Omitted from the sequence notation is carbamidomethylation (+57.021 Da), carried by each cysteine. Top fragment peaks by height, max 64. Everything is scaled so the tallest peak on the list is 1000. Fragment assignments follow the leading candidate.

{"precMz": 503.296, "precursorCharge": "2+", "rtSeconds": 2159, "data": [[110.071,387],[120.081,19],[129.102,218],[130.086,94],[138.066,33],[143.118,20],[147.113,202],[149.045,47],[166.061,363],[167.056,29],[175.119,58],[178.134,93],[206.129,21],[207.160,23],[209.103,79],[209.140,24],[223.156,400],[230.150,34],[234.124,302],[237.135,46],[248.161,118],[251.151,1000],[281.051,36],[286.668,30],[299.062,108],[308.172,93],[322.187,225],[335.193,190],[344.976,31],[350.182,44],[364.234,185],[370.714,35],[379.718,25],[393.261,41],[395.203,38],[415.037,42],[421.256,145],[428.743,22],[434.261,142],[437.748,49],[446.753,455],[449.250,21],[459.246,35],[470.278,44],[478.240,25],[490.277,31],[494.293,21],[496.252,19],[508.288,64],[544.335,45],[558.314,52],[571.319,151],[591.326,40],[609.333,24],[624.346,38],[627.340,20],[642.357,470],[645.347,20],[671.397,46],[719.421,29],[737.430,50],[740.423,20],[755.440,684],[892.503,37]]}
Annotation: immonium H (110.071); y1-H2O (129.102); y1-NH3 (130.086); y1 (147.113); int AH (209.103); int HV-CO (209.140); a2 (223.156); y2-H2O (230.150); int HV (237.135); y2 (248.161); b2 (251.151); b5++ (286.668); int AHV (308.172); int HIA (322.187); y3 (335.193); b3 (364.234); b7-H2O++ (370.714); b7++ (379.718); int AHVS (395.203); int IAHV (421.256); y4 (434.261); y8-H2O++ (437.748); y8++ (446.753); int HIAH (459.246); precursor-H2O++ (494.293); y5 (571.319); y6-H2O (624.346); y6 (642.357); b6 (671.397); y7-H2O (737.430); b7-H2O (740.423); y7 (755.440); y8 (892.503)
Best match: LHIAHVSTK [0.99]
Modified residues: none
Explained intensity: 77%
Cleavages seen: 8 of 8
Protein's organism: Dehalobacter restrictus
Residues the ladder does not order: none

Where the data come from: The sample was obtained from Dehalobacter restrictus. The proteins underwent trypsin digestion. The mass spectrometer used was Orbitrap Exploris 480, with HCD as the fragmentation method.